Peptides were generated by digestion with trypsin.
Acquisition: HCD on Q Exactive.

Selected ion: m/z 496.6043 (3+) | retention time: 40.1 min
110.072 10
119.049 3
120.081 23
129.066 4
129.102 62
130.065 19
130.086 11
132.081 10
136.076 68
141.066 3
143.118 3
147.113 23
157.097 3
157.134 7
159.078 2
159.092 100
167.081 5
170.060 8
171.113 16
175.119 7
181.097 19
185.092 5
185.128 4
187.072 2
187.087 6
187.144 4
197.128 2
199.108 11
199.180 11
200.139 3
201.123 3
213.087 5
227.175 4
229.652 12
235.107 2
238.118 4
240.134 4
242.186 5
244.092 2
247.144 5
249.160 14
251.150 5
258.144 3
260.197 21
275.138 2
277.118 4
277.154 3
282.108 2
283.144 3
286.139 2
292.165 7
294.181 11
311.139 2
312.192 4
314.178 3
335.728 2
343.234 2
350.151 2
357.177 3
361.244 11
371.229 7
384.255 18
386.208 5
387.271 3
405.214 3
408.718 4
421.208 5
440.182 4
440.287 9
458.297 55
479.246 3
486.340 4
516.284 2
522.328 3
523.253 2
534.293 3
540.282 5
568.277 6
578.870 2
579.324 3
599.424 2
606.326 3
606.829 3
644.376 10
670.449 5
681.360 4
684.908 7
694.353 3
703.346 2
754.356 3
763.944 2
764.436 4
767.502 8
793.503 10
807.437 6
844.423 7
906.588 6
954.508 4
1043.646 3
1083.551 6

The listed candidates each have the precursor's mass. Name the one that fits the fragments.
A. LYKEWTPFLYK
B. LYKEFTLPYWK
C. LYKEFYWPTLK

Choose C, LYKEFYWPTLK.

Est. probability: 0.99
Assignments: 159.092 [imm(W)] | 136.076 [imm(Y)] | 129.102 [y1-H2O] | 458.297 [y4] | 147.113 [y1] | 120.081 [imm(F)] | 260.197 [y2] | 181.097 [int PT-H2O] | 171.113 [int PT-CO] | 249.160 [a2] | 229.652 [y4++] | 130.086 [y1-NH3] | 294.181 [int PTL-H2O] | 361.244 [y3] | 199.108 [int PT] | 644.376 [y5] | 440.287 [y4-H2O] | 292.165 [int YK] | 844.423 [b6] | 807.437 [y6] | 1083.551 [y8] | 568.277 [int YKEF] | 421.208 [int YKE] | 242.186 [y2-H2O] | 277.118 [int EF] | 440.182 [int EFY] | 240.134 [int KE-H2O] | 312.192 [int PTL] | 954.508 [y7] | 681.360 [b5] | 606.829 [y9++ iso1] | 314.178 [y5-NH3++] | 534.293 [b4] | 283.144 [int FY-CO] | 277.154 [b2] | 606.326 [y9++] | 258.144 [int KE] | 405.214 [int KEF] | 350.151 [int YW] | 343.234 [y3-H2O] | 311.139 [int FY] | 516.284 [b4-H2O]